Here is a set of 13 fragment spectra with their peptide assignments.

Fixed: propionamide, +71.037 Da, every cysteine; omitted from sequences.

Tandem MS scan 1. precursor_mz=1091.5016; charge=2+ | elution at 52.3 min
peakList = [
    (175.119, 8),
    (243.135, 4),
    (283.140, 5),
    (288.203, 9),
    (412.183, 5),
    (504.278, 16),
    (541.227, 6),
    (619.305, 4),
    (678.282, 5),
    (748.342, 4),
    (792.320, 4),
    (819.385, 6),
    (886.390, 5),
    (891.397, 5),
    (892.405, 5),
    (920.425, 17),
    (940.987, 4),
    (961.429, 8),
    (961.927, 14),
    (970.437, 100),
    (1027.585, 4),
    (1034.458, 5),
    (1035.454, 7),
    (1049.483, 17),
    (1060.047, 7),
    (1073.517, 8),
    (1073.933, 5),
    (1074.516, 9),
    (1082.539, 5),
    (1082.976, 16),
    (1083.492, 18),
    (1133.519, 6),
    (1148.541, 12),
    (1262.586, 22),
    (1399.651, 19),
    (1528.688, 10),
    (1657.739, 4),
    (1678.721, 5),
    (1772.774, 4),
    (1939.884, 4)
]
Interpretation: LEPANEEHNVETAEDSEIR - 0.99
Identified fragments: 970.437 y17^2+ | 1399.651 y12 | 920.425 b8 | 1049.483 y9 | 504.278 y4 | 1082.976 prec-NH3^2+ | 961.927 y17-NH3^2+ | 1148.541 y10 | 1528.688 y13 | 288.203 y2 | 961.429 y17-H2O^2+ | 175.119 y1 | 541.227 internal PANEE | 819.385 y7 | 1133.519 b10 | 678.282 internal PANEEH | 1034.458 b9 | 412.183 internal EPAN | 283.140 internal PAN | 886.390 y15^2+ | 1678.721 b15 | 619.305 y5 | 1657.739 y14 | 748.342 y6 | 243.135 b2 | 1939.884 y17

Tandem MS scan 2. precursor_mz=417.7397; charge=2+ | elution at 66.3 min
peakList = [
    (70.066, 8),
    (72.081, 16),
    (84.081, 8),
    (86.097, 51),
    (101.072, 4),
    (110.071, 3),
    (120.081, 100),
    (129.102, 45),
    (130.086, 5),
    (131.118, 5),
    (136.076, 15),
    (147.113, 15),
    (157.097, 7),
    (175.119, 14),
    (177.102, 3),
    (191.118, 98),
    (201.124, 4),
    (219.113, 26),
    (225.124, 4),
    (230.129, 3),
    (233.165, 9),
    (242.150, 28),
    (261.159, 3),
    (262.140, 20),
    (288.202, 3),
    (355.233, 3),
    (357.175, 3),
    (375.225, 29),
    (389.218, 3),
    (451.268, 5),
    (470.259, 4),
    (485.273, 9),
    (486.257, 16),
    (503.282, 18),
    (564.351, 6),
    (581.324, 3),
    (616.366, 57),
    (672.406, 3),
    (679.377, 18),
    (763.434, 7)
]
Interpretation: AFLQLDK - 0.99
Identified fragments: 120.081 imm F | 191.118 a2 | 616.366 y5 | 86.097 imm L/I | 129.102 y1-H2O | 375.225 y3 | 242.150 internal LQ | 219.113 b2 | 262.140 y2 | 503.282 y4 | 486.257 y4-NH3 | 147.113 y1 | 485.273 y4-H2O | 233.165 internal FL-CO | 84.081 imm K-NH3 | 763.434 y6 | 130.086 y1-NH3 | 101.072 imm Q | 470.259 internal LQLD | 357.175 internal QLD | 389.218 internal FLQ | 261.159 internal FL | 355.233 internal LQL

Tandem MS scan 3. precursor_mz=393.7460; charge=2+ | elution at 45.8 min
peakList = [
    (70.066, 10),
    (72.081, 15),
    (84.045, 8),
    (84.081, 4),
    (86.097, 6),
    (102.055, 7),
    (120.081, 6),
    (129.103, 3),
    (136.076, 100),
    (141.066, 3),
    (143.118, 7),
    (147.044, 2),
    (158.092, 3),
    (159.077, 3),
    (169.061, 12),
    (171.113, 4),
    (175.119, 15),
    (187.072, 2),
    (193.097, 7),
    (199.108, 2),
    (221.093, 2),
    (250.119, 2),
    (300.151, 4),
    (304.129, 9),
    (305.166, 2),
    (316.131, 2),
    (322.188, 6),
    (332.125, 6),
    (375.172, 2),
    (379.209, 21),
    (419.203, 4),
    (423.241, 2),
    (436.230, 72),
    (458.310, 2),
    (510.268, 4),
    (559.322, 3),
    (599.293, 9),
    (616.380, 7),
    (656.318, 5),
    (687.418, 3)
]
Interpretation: VASALVAR - 0.98
Identified fragments: 175.119 y1 | 72.081 imm V | 616.380 y6 | 143.118 a2 | 86.097 imm L/I | 171.113 b2 | 687.418 y7 | 158.092 y1-NH3 | 458.310 y4

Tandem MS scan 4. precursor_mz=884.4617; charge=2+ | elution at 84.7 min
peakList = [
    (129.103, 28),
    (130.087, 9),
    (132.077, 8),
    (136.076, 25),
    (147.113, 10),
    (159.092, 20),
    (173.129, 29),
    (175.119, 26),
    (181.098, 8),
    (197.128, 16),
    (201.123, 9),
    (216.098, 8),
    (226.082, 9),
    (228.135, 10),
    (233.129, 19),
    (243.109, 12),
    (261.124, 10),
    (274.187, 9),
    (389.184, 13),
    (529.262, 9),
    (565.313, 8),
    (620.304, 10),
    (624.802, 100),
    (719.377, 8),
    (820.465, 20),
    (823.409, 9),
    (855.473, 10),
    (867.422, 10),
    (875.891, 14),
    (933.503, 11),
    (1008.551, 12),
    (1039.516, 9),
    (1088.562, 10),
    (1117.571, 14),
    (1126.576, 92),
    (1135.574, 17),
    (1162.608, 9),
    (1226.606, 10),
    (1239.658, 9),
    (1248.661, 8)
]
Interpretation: LNTAEIPCPEPIMLR - 0.90
Identified fragments: 1126.576 y9 | 175.119 y1 | 855.473 y7 | 228.135 b2 | 529.262 b5 | 1239.658 y10

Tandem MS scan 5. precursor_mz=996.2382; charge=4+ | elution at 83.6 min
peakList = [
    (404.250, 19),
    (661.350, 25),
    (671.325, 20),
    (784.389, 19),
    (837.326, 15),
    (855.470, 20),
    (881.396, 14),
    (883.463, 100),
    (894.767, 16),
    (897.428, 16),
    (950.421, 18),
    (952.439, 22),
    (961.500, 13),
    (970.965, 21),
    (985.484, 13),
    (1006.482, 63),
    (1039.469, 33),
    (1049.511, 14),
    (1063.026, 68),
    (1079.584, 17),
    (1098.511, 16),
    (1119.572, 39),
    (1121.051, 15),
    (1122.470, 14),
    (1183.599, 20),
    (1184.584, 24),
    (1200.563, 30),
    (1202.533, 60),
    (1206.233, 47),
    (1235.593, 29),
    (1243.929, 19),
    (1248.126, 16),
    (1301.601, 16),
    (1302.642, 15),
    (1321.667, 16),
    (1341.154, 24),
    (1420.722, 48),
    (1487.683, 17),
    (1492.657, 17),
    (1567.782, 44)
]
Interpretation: EFYHEVHRPSHFLNFALLQEGEVYSADREDLYA - 0.90
Identified fragments: 1063.026 b17^2+ | 1006.482 b16^2+ | 1202.533 y10 | 1206.233 b30^3+ | 1119.572 b18^2+ | 1039.469 y9 | 1341.154 b22^2+ | 952.439 y8 | 970.965 b15^2+ | 1183.599 b19^2+ | 671.325 b16^3+ | 1243.929 b31^3+ | 1098.511 b8 | 1248.126 b20^2+ | 897.428 b14^2+ | 1301.601 y11 | 881.396 y7

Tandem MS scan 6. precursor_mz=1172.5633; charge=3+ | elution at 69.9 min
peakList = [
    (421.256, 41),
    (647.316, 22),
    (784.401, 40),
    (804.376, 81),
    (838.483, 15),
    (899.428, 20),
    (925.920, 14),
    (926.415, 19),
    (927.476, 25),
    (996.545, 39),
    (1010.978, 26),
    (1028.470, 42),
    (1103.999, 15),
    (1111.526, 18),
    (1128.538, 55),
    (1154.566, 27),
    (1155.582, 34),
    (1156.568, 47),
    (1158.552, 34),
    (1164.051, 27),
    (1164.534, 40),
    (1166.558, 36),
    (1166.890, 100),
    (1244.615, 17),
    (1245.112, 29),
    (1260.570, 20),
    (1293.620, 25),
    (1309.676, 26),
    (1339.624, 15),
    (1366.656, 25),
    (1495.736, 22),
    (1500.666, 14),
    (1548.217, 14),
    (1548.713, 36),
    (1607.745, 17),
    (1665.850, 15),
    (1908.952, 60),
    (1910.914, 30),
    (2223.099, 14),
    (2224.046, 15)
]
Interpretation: GIREPVSVGTPSEGEGLGADGQEHKEDTFDVFR - 0.90
Identified fragments: 1166.890 prec-NH3^3+ | 804.376 y13^2+ | 1908.952 b20 | 1156.568 y9 | 1028.470 y8 | 421.256 y3 | 784.401 y6 | 996.545 b10 | 1166.558 prec-H2O^3+ | 1548.713 b30^2+ isotope | 1245.112 b25^2+ isotope | 1309.676 b13 | 1010.978 y18^2+ | 1366.656 b27^2+ | 1293.620 y10 | 647.316 y10^2+ | 1495.736 b15 | 1260.570 y23^2+ | 899.428 y7 | 926.415 y16^2+ isotope | 1607.745 y13 | 1244.615 b25^2+ | 1339.624 y25^2+ | 1103.999 y20^2+ | 1665.850 b17 | 838.483 b8 | 925.920 y16^2+ | 1548.217 b30^2+

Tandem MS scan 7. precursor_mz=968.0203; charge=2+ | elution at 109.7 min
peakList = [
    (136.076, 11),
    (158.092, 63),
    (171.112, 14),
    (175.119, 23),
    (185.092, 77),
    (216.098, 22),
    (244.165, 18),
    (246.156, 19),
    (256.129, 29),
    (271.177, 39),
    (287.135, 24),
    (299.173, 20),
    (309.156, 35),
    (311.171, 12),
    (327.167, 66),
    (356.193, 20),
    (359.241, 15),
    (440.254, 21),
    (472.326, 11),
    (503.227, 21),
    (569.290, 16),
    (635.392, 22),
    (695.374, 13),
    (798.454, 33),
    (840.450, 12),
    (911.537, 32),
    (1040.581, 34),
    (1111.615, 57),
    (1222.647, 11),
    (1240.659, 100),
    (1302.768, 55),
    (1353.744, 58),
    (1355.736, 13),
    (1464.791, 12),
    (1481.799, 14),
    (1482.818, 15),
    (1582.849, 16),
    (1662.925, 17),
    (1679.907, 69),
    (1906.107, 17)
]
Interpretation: (ac)-AAAPTQIEAELYYLIAR - 0.99
Identified fragments: 1240.659 y10 | 185.092 b2 | 1679.907 y14 | 327.167 internal PTQ | 158.092 y1-NH3 | 1353.744 y11 | 1111.615 y9 | 309.156 internal PTQ-H2O | 1040.581 y8 | 798.454 y6 | 911.537 y7 | 256.129 b3 | 175.119 y1 | 635.392 y5 | 440.254 internal PTQI | 246.156 y2 | 569.290 internal PTQIE | 1582.849 y13 | 359.241 y3 | 1481.799 y12 | 695.374 b7 | 840.450 y14^2+ | 1222.647 y10-H2O | 136.076 imm Y | 472.326 y4

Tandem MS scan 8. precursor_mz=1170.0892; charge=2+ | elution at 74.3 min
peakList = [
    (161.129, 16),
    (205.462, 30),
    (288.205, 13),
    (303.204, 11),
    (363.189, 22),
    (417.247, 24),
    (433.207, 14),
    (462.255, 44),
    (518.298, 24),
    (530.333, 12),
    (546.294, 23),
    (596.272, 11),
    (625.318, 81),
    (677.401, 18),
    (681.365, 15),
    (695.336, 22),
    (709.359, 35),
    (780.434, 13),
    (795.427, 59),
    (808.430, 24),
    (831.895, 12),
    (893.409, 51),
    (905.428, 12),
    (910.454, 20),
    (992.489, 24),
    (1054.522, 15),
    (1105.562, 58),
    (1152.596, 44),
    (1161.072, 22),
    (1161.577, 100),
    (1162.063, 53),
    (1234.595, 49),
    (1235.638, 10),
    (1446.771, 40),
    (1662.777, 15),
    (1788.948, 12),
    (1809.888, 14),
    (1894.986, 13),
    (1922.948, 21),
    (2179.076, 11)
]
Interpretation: EKISKGEYGNAGIM(ox)AEVEELR - 0.85
Identified fragments: 1161.577 prec-NH3^2+ | 1105.562 y9 | 1234.595 b12 | 992.489 b9 | 417.247 y3 | 546.294 y4 | 1161.072 prec-H2O^2+ | 1922.948 b18 | 288.205 y2

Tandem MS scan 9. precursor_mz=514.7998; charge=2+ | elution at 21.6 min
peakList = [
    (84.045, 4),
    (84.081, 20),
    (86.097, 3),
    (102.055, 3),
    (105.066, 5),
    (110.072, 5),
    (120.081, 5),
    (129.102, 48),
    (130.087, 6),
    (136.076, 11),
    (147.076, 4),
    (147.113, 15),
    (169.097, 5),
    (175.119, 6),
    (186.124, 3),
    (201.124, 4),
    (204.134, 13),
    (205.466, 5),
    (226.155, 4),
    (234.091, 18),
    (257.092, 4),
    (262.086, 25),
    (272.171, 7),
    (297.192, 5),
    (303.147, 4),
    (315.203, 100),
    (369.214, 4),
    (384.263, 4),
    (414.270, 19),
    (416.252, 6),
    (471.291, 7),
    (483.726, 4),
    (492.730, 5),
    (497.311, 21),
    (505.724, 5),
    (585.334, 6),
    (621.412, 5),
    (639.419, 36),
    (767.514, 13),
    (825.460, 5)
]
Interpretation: SCKPKPIGK - 0.99
Identified fragments: 129.102 y1-H2O | 639.419 y6 | 262.086 b2 | 84.081 imm K-NH3 | 414.270 y4 | 234.091 a2 | 147.113 y1 | 767.514 y7 | 204.134 y2 | 130.087 y1-NH3 | 825.460 b7 | 384.263 y7^2+ | 86.097 imm L/I | 186.124 y2-H2O

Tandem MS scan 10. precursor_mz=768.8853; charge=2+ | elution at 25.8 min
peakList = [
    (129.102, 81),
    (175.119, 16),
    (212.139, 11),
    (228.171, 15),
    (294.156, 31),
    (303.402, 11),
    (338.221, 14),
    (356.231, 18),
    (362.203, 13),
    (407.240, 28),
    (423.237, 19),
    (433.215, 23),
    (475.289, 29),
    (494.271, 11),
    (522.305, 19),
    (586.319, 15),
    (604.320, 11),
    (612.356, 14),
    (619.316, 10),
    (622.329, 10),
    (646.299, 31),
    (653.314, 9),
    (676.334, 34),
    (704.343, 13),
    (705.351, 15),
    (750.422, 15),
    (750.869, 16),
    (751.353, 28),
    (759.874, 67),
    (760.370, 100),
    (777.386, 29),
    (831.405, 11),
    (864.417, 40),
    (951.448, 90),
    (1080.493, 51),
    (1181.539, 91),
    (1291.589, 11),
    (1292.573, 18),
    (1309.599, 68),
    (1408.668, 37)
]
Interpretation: KVQTESSTGSVGSNR - 0.99
Identified fragments: 760.370 prec-H2O^2+ isotope | 1181.539 y12 | 951.448 y10 | 1309.599 y13 | 759.874 prec-H2O^2+ | 1080.493 y11 | 864.417 y9 | 1408.668 y14 | 676.334 y7 | 646.299 y13-H2O^2+ | 777.386 y8 | 433.215 y4 | 356.231 b3 | 1292.573 y13-NH3 | 175.119 y1 | 586.319 b5 | 228.171 b2 | 338.221 b3-H2O | 1291.589 y13-H2O | 619.316 y6

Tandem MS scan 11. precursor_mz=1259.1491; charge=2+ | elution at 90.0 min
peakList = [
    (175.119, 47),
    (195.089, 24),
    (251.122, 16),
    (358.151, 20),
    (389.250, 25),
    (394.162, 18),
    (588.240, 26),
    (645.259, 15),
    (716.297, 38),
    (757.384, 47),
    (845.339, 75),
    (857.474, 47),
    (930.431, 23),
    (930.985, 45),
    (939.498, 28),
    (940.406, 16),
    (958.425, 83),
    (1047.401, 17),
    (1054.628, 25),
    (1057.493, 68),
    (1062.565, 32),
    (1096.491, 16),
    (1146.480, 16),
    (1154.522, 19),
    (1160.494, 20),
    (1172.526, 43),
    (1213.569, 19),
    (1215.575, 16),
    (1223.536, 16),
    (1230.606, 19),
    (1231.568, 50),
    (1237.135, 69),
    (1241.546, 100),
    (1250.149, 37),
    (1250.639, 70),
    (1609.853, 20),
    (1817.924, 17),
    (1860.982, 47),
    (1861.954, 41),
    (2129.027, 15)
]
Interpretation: YTEVFPPTPVRPAFSFYETLR - 0.90
Identified fragments: 1250.639 prec-NH3^2+ | 175.119 y1 | 1860.982 y16-NH3 | 930.985 y16-NH3^2+ | 1250.149 prec-H2O^2+ | 1062.565 y18^2+ | 939.498 y16^2+ | 389.250 y3 | 1230.606 y10 | 394.162 b3 | 2129.027 b18

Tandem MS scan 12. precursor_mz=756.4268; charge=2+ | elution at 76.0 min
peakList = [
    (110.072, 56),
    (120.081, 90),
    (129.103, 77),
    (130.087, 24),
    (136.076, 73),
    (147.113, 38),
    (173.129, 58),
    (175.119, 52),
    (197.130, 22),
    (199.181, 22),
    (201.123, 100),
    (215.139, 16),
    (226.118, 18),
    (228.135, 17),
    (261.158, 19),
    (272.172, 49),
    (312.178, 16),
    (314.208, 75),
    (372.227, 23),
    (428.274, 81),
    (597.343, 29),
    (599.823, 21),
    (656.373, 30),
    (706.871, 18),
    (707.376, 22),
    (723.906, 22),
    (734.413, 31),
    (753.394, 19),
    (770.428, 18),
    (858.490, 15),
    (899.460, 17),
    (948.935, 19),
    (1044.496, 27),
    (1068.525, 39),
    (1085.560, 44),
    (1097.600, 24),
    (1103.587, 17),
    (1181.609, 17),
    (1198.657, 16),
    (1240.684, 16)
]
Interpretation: TVLIWENLDRPR - 0.99
Identified fragments: 201.123 b2 | 428.274 y3 | 314.208 b3 | 173.129 a2 | 175.119 y1 | 272.172 y2 | 1085.560 y8 | 1068.525 y8-NH3 | 599.823 y9^2+ | 753.394 y6-NH3 | 770.428 y6 | 228.135 internal NL | 1181.609 y9-NH3

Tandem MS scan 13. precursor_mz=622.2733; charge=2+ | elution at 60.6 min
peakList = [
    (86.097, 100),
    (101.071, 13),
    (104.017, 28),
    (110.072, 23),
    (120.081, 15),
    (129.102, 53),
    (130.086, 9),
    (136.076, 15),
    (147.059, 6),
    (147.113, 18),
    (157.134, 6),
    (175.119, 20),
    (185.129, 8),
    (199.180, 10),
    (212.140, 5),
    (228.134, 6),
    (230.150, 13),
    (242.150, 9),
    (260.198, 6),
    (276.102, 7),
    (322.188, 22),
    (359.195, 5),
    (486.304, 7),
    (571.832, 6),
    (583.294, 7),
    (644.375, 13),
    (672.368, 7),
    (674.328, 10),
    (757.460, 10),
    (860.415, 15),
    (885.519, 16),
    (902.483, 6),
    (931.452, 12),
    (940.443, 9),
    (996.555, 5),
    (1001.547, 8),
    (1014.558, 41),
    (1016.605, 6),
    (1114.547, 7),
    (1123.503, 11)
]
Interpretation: CEDLECYVK - 0.90
Identified fragments: 86.097 imm L/I | 129.102 y1-H2O | 147.113 y1 | 136.076 imm Y | 940.443 y7 | 130.086 y1-NH3 | 583.294 y4 | 276.102 a2 | 147.059 a1

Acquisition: Material from Homo sapiens was analysed. Sample details: material: anti-Flag immunoprecipitate from whole-cell lysate; extract: Flag affinity pull-down, SDS-PAGE gel bands. Proteolysis was carried out with trypsin. The peptide ions were fragmented by HCD; the mass spectrometer was Q Exactive HF.